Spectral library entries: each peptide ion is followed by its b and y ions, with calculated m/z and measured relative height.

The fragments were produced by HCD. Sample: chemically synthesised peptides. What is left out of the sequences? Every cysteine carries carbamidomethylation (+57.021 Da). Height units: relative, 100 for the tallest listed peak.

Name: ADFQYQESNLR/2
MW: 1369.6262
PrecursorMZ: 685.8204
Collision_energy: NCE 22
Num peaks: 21
175.1190 11 y1
187.0713 5 b2
288.2030 10 y2
334.1397 18 b3
402.2459 11 y3
462.1983 32 b4
489.2780 35 y4
519.2542 15 y8^2+
592.7884 57 y9^2+
618.3206 49 y5
625.2617 32 b5
650.3018 4 y10^2+
746.3792 75 y6
753.3203 13 b6
882.3629 10 b7
909.4424 100 y7
969.3948 3 b8
1037.5011 19 y8
1083.4377 3 b9
1184.5695 4 y9
1196.5219 4 b10

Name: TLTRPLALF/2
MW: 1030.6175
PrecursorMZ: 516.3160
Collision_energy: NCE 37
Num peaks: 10
166.0863 65 y1
215.1390 10 b2
279.1703 11 y2
377.2345 3 b7^2+
472.2878 18 b4
682.4246 16 b6
753.4617 100 b7
817.4930 49 y7
866.5458 28 b8
930.5771 3 y8

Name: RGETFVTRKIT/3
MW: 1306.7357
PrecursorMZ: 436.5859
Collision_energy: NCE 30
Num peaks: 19
120.0655 34 y1
214.1299 2 b2
233.1496 3 y2
309.7003 3 y5^2+
343.1725 13 b3
359.2345 5 y6^2+
361.2445 2 y3
432.7687 3 y7^2+
444.2201 51 b4
474.2565 6 b8^2+
517.3456 6 y4
538.3040 100 b9^2+
547.8138 2 y9^2+
591.2885 46 b5
594.8460 26 b10^2+
618.3933 40 y5
690.3569 3 b6
717.4617 19 y6
864.5302 3 y7

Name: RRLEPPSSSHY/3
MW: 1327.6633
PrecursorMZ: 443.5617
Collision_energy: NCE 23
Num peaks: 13
182.0812 24 y1
278.1717 87 b4^2+
319.1401 10 y2
387.6745 9 y7^2+
406.1721 2 y3
418.7405 1 b7^2+
462.2565 9 b8^2+
505.7725 100 b9^2+
555.3362 5 b4
574.3020 80 b10^2+
580.2361 2 y5
677.2889 5 y6
774.3417 34 y7

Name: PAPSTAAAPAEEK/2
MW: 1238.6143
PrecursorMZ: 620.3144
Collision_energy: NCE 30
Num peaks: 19
147.1128 6 y1
169.0972 26 b2
266.1499 2 b3
276.1554 8 y2
353.1819 2 b4
405.1980 3 y3
454.2296 2 b5
525.2667 2 b6
536.2695 100 y11^2+
571.7880 10 y12^2+
573.2878 28 y5
644.3250 16 y6
667.3409 4 b8
715.3621 25 y7
786.3992 17 y8
887.4469 23 y9
974.4789 19 y10
1071.5317 38 y11
1142.5688 5 y12

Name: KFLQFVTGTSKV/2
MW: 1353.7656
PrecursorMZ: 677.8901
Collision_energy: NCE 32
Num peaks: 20
246.1812 79 y2
276.1707 42 b2
333.2133 47 y3
389.2547 32 b3
434.2609 16 y4
491.2824 53 y5
517.3133 16 b4
592.3301 100 y6
619.3506 16 b11^2+
664.3817 26 b5
691.3985 63 y7
763.4501 58 b6
838.4669 95 y8
864.4978 32 b7
921.5193 26 b8
966.5255 68 y9
1022.5670 47 b9
1079.6095 100 y10
1109.5990 53 b10
1226.6780 58 y11

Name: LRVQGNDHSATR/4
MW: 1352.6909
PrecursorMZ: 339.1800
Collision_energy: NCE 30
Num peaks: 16
135.5999 1 b2^2+
175.1190 30 y1
270.1924 60 b2
276.1666 11 y2
286.1510 33 y5^2+
343.6645 12 y6^2+
347.2037 31 y3
369.2609 10 b3
400.6859 9 y7^2+
414.2096 19 y11^3+
429.1967 30 y8^2+
434.2358 100 y4
497.3195 1 b4
571.2947 24 y5
686.3217 6 y6
857.3860 2 y8

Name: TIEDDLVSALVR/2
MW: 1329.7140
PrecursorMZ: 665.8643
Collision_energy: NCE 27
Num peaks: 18
175.1190 4 y1
215.1390 35 b2
274.1874 4 y2
344.1816 6 b3
387.2714 4 y3
458.3085 6 y4
459.2086 3 b4
545.3406 38 y5
558.7984 2 y10^2+
574.2355 5 b5
615.3405 1 y11^2+
644.4090 32 y6
687.3196 4 b6
757.4930 12 y7
786.3880 1 b7
872.5200 13 y8
987.5469 30 y9
1116.5895 100 y10

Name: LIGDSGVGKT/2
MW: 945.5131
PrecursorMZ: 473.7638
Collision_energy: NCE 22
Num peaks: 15
120.0655 2 y1
227.1754 35 b2
284.1969 2 b3
305.1819 4 y3
399.2238 2 b4
414.2347 3 b9^2+
417.2218 4 y9^2+
461.2718 2 y5
548.3038 6 y6
642.3457 2 b7
663.3308 3 y7
699.3672 1 b8
720.3522 100 y8
827.4622 2 b9
833.4363 24 y9

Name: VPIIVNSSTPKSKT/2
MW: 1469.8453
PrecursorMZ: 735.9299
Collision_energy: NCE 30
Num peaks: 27
120.0655 4 y1
197.1284 50 b2
248.1605 22 y2
310.2125 63 b3
335.1925 19 y3
423.2966 75 b4
463.2875 2 y4
522.3650 20 b5
560.3402 55 y5
581.3273 10 y11^2+
612.3533 4 b12^2+
636.4079 9 b6
637.8694 5 y12^2+
661.3879 9 y6
676.4008 33 b13^2+
686.3958 100 y13^2+
723.4399 6 b7
748.4199 13 y7
810.4720 3 b8
835.4520 23 y8
911.5197 8 b9
949.4949 66 y9
1048.5634 72 y10
1136.6674 3 b11
1161.6473 51 y11
1274.7314 25 y12
1371.7842 5 y13

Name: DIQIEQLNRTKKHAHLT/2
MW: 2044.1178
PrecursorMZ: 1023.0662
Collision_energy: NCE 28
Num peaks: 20
229.1183 1 b2
357.1768 6 b3
370.2085 20 y3
441.2456 8 y4
470.2609 2 b4
578.3045 16 y5
599.3035 2 b5
706.3995 7 y6
723.9180 6 y12^2+
834.4944 2 y7
838.4656 6 b14^2+
840.4462 2 b7
844.9814 3 y14^2+
906.9950 44 b15^2+
909.0107 5 y15^2+
963.5370 100 b16^2+
965.5527 18 y16^2+
1339.7328 6 b11
1467.8278 5 b12
1604.8867 2 b13